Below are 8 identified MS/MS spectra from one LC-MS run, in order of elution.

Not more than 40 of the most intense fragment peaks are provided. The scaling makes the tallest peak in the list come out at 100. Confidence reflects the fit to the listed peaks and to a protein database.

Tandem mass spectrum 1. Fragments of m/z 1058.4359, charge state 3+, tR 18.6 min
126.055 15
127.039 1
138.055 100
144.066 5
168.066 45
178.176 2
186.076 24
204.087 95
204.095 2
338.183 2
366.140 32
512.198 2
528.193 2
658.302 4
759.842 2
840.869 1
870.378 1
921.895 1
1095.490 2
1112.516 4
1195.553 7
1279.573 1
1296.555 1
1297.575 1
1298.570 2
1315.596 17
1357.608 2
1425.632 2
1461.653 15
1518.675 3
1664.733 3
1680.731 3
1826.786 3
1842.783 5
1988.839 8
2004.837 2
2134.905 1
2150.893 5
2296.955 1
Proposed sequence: KNASNMEYR carrying about 2061 Da of N-glycan of unsettled composition (confidence 90%)
Peaks accounted for:
126.055 15 n/a
127.039 1 n/a
138.055 100 HexNAc fragment
144.066 5 HexNAc fragment
168.066 45 HexNAc-2H2O
178.176 2 n/a
186.076 24 HexNAc-H2O
204.087 95 HexNAc
204.095 2 n/a
338.183 2 y2
366.140 32 HexHexNAc
512.198 2 HexHexNAcFuc
528.193 2 Hex2HexNAc
658.302 4 Y1++
759.842 2 Y2++
840.869 1 Y3++
870.378 1 y7
921.895 1 Y4++
1095.490 2 n/a
1112.516 4 Y0
1195.553 7 n/a
1279.573 1 n/a
1296.555 1 n/a
1297.575 1 n/a
1298.570 2 n/a
1315.596 17 Y1
1357.608 2 n/a
1425.632 2 n/a
1461.653 15 Y1+Fuc
1518.675 3 Y2
1664.733 3 Y2+Fuc
1680.731 3 Y3
1826.786 3 n/a
1842.783 5 Y4
1988.839 8 n/a
2004.837 2 Y5
2134.905 1 n/a
2150.893 5 n/a
2296.955 1 n/a

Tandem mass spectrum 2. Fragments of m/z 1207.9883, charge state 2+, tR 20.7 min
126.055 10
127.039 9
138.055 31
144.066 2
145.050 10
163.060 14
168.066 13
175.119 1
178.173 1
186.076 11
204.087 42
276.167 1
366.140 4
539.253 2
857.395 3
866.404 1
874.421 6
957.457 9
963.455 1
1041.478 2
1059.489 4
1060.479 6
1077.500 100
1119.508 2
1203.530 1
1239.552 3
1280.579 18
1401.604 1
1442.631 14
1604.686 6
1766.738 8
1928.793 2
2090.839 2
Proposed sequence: NPC(cam)NITR, glycosylated (about 1541 Da of glycan, composition uncertain) (confidence 90%)
Peaks accounted for:
126.055 10 n/a
127.039 9 n/a
138.055 31 HexNAc fragment
144.066 2 HexNAc fragment
145.050 10 n/a
163.060 14 n/a
168.066 13 HexNAc-2H2O
175.119 1 y1
178.173 1 n/a
186.076 11 HexNAc-H2O
204.087 42 HexNAc
276.167 1 y2
366.140 4 HexHexNAc
539.253 2 Y1++
857.395 3 n/a
866.404 1 n/a
874.421 6 Y0
957.457 9 n/a
963.455 1 n/a
1041.478 2 n/a
1059.489 4 n/a
1060.479 6 n/a
1077.500 100 Y1
1119.508 2 n/a
1203.530 1 n/a
1239.552 3 n/a
1280.579 18 Y2
1401.604 1 n/a
1442.631 14 Y3
1604.686 6 Y4
1766.738 8 Y5
1928.793 2 n/a
2090.839 2 n/a

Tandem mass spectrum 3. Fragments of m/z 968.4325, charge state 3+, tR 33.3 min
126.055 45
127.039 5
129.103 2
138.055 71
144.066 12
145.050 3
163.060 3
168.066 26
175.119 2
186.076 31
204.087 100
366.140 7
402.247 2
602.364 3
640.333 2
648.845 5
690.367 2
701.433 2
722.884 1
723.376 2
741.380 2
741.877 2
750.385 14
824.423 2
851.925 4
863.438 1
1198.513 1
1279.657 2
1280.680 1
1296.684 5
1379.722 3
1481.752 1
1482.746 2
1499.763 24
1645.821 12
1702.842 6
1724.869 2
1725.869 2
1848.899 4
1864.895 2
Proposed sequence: WTGHN(HexNAc4Hex4Fuc1)VTVVQR (confidence 90%)
PTMs: an N-glycan of composition HexNAc4Hex4Fuc1 on N5
Formula: C119H191N23O60
Intensity explained: 79%
Stretches of unproven order: W1-N5, T7-V8, V9-Q10
Peaks accounted for:
126.055 45 n/a
127.039 5 n/a
129.103 2 n/a
138.055 71 HexNAc fragment
144.066 12 HexNAc fragment
145.050 3 n/a
163.060 3 n/a
168.066 26 HexNAc-2H2O
175.119 2 y1
186.076 31 HexNAc-H2O
204.087 100 HexNAc
366.140 7 HexHexNAc
402.247 2 y3
602.364 3 y5
640.333 2 n/a
648.845 5 Y0++
690.367 2 n/a
701.433 2 y6
722.884 1 n/a
723.376 2 n/a
741.380 2 n/a
741.877 2 n/a
750.385 14 Y1++
824.423 2 n/a
851.925 4 Y2++
863.438 1 n/a
1198.513 1 n/a
1279.657 2 n/a
1280.680 1 n/a
1296.684 5 Y0
1379.722 3 n/a
1481.752 1 n/a
1482.746 2 n/a
1499.763 24 Y1
1645.821 12 Y1+Fuc
1702.842 6 Y2
1724.869 2 n/a
1725.869 2 n/a
1848.899 4 Y2+Fuc
1864.895 2 Y3

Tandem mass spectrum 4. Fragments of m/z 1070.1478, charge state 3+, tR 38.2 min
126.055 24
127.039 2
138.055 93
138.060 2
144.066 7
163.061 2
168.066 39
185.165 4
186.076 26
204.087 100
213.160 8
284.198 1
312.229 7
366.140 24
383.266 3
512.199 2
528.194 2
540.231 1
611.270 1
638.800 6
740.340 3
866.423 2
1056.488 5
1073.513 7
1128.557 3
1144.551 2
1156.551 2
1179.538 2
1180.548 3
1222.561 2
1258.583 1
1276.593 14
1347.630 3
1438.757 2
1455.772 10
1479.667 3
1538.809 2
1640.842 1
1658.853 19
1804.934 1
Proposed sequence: VLVAPPSEEANTTK, glycosylated (about 1753 Da of glycan, composition uncertain) (confidence 90%)
Peaks accounted for:
126.055 24 n/a
127.039 2 n/a
138.055 93 HexNAc fragment
138.060 2 n/a
144.066 7 HexNAc fragment
163.061 2 n/a
168.066 39 HexNAc-2H2O
185.165 4 a2
186.076 26 HexNAc-H2O
204.087 100 HexNAc
213.160 8 b2
284.198 1 int LVA
312.229 7 b3
366.140 24 HexHexNAc
383.266 3 b4
512.199 2 HexHexNAcFuc
528.194 2 Hex2HexNAc
540.231 1 int PPSEE
611.270 1 int PPSEEA
638.800 6 n/a
740.340 3 n/a
866.423 2 n/a
1056.488 5 y10-NH3
1073.513 7 y10
1128.557 3 n/a
1144.551 2 y11
1156.551 2 n/a
1179.538 2 n/a
1180.548 3 n/a
1222.561 2 n/a
1258.583 1 n/a
1276.593 14 n/a
1347.630 3 n/a
1438.757 2 n/a
1455.772 10 Y0
1479.667 3 n/a
1538.809 2 n/a
1640.842 1 n/a
1658.853 19 Y1
1804.934 1 n/a

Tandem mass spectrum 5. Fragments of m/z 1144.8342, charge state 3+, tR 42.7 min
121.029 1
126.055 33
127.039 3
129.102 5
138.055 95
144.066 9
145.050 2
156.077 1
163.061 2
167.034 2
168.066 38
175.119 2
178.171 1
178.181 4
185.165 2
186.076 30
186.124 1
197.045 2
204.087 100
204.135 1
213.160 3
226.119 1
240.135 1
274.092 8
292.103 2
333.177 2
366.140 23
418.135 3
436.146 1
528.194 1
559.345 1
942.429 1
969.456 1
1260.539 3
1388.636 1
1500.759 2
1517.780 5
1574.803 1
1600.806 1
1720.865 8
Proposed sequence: NVETNNSTVLIEGK plus an N-glycan near 1915 Da; its composition is open (confidence 90%)
Peaks accounted for:
121.029 1 n/a
126.055 33 n/a
127.039 3 n/a
129.102 5 y1-H2O
138.055 95 HexNAc fragment
144.066 9 HexNAc fragment
145.050 2 n/a
156.077 1 n/a
163.061 2 n/a
167.034 2 n/a
168.066 38 HexNAc-2H2O
175.119 2 n/a
178.171 1 n/a
178.181 4 n/a
185.165 2 int VL-CO
186.076 30 HexNAc-H2O
186.124 1 a2
197.045 2 n/a
204.087 100 HexNAc
204.135 1 y2
213.160 3 int VL
226.119 1 n/a
240.135 1 n/a
274.092 8 n/a
292.103 2 n/a
333.177 2 y3
366.140 23 HexHexNAc
418.135 3 n/a
436.146 1 n/a
528.194 1 Hex2HexNAc
559.345 1 y5
942.429 1 b9-NH3
969.456 1 n/a
1260.539 3 n/a
1388.636 1 n/a
1500.759 2 n/a
1517.780 5 Y0
1574.803 1 n/a
1600.806 1 n/a
1720.865 8 Y1

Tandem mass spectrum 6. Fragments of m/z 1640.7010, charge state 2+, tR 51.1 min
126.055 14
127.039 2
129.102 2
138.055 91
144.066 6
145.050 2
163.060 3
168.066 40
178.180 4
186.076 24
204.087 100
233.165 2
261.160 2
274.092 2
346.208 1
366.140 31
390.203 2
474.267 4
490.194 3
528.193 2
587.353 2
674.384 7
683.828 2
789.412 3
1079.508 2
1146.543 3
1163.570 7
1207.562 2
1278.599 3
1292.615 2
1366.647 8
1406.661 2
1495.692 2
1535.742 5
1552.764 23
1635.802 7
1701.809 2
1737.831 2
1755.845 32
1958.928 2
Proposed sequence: FLEPYNDSIQAQK, glycosylated (about 1728 Da of glycan, composition uncertain) (confidence 90%)
Peaks accounted for:
126.055 14 n/a
127.039 2 n/a
129.102 2 y1-H2O
138.055 91 HexNAc fragment
144.066 6 HexNAc fragment
145.050 2 n/a
163.060 3 n/a
168.066 40 HexNAc-2H2O
178.180 4 n/a
186.076 24 HexNAc-H2O
204.087 100 HexNAc
233.165 2 a2
261.160 2 b2
274.092 2 n/a
346.208 1 y3
366.140 31 HexHexNAc
390.203 2 b3
474.267 4 y4
490.194 3 int PYND
528.193 2 Hex2HexNAc
587.353 2 y5
674.384 7 y6
683.828 2 n/a
789.412 3 y7
1079.508 2 b9
1146.543 3 y10-NH3
1163.570 7 y10
1207.562 2 b10
1278.599 3 b11
1292.615 2 y11
1366.647 8 n/a
1406.661 2 b12
1495.692 2 n/a
1535.742 5 n/a
1552.764 23 Y0
1635.802 7 n/a
1701.809 2 n/a
1737.831 2 n/a
1755.845 32 Y1
1958.928 2 Y2

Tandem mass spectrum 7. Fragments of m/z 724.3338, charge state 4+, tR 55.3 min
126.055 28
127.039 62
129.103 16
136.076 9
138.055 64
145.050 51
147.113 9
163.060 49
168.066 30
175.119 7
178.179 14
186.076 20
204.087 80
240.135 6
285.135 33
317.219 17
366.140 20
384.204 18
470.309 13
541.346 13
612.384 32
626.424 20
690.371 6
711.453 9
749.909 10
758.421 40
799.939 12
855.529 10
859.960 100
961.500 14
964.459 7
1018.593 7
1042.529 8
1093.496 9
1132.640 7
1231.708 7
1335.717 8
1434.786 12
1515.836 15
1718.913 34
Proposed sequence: FHVN(HexNAc2Hex6)YTQPLVAVK (confidence 90%)
PTMs: an N-glycan of composition HexNAc2Hex6 on N4
Formula: C124H196N20O58
Intensity explained: 62%
Stretches of unproven order: F1-H2, T6-Q7, P8-V10, A11-V12
Peaks accounted for:
126.055 28 n/a
127.039 62 n/a
129.103 16 y1-H2O
136.076 9 imm(Y)
138.055 64 HexNAc fragment
145.050 51 n/a
147.113 9 y1
163.060 49 n/a
168.066 30 HexNAc-2H2O
175.119 7 n/a
178.179 14 n/a
186.076 20 HexNAc-H2O
204.087 80 HexNAc
240.135 6 n/a
285.135 33 b2
317.219 17 y3
366.140 20 HexHexNAc
384.204 18 b3
470.309 13 n/a
541.346 13 n/a
612.384 32 n/a
626.424 20 y6
690.371 6 n/a
711.453 9 n/a
749.909 10 n/a
758.421 40 Y0++
799.939 12 n/a
855.529 10 y8
859.960 100 Y1++
961.500 14 Y2++
964.459 7 n/a
1018.593 7 y9
1042.529 8 Y3++
1093.496 9 n/a
1132.640 7 y10
1231.708 7 y11
1335.717 8 n/a
1434.786 12 n/a
1515.836 15 Y0
1718.913 34 Y1

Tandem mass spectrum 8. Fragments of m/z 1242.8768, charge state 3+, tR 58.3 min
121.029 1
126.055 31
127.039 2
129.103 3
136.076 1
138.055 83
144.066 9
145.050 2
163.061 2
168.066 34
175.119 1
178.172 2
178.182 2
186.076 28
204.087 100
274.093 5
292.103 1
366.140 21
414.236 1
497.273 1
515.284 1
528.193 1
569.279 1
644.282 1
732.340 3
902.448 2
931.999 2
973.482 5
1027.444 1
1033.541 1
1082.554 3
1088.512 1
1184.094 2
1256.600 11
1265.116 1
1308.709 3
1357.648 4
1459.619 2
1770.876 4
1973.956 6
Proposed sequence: ISNVTPADAGIYYC(cam)VK with an N-glycan of about 1956 Da, composition not settled (confidence 90%)
Peaks accounted for:
121.029 1 n/a
126.055 31 n/a
127.039 2 n/a
129.103 3 y1-H2O
136.076 1 imm(Y)
138.055 83 HexNAc fragment
144.066 9 HexNAc fragment
145.050 2 n/a
163.061 2 n/a
168.066 34 HexNAc-2H2O
175.119 1 n/a
178.172 2 n/a
178.182 2 n/a
186.076 28 HexNAc-H2O
204.087 100 HexNAc
274.093 5 n/a
292.103 1 n/a
366.140 21 HexHexNAc
414.236 1 b4
497.273 1 b5-H2O
515.284 1 b5
528.193 1 Hex2HexNAc
569.279 1 y4
644.282 1 n/a
732.340 3 y5
902.448 2 y7
931.999 2 n/a
973.482 5 y8
1027.444 1 n/a
1033.541 1 n/a
1082.554 3 n/a
1088.512 1 y9
1184.094 2 n/a
1256.600 11 y11
1265.116 1 n/a
1308.709 3 n/a
1357.648 4 y12
1459.619 2 n/a
1770.876 4 Y0
1973.956 6 Y1

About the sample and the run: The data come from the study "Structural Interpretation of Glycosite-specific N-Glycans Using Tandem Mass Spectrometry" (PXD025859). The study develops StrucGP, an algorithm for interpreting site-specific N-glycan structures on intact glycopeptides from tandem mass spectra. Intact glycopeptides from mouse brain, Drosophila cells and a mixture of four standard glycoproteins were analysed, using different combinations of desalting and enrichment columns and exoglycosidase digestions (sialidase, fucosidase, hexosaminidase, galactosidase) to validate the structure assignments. Conditions of this sample: organism: Mus musculus; material: brain; treatment: untreated; extract: MAX glycopeptide enrichment. Proteins were digested with trypsin. Instrument = Orbitrap Fusion Lumos; fragmentation = HCD.